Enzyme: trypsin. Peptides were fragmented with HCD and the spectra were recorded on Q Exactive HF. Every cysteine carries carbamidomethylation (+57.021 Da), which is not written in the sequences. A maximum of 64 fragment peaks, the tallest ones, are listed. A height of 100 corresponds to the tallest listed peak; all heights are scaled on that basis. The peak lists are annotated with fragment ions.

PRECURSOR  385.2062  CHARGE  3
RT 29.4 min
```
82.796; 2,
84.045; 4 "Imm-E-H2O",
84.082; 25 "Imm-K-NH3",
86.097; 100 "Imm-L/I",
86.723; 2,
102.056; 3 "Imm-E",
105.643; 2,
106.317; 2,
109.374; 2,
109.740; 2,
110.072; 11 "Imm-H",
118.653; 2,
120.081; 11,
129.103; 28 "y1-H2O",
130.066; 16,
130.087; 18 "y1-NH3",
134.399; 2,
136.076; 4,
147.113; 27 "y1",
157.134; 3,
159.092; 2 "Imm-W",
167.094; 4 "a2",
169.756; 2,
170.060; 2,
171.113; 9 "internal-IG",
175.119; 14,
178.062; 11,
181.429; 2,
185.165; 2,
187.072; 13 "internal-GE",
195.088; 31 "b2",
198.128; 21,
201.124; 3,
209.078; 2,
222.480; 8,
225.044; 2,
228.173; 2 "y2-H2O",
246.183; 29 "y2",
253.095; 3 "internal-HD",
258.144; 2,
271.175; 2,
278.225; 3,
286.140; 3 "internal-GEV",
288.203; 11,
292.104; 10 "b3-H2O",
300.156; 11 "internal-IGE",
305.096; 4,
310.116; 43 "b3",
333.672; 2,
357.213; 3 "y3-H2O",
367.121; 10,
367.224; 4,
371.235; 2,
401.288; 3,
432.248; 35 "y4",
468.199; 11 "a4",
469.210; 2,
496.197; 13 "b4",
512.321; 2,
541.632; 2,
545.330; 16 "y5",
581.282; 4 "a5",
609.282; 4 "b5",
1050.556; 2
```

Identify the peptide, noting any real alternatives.
GHDWIIGEVK
Estimated confidence: very strong, 99%

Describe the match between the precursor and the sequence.
The m/z should be 385.2049 in theory, so the error is +3.5 ppm.

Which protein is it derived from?
NADH dehydrogenase [ubiquinone] flavoprotein 1, mitochondrial (SMACR_07117, A0A8S8ZWM4), residues 81 to 90.

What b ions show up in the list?
b2, b3, b4 and b5.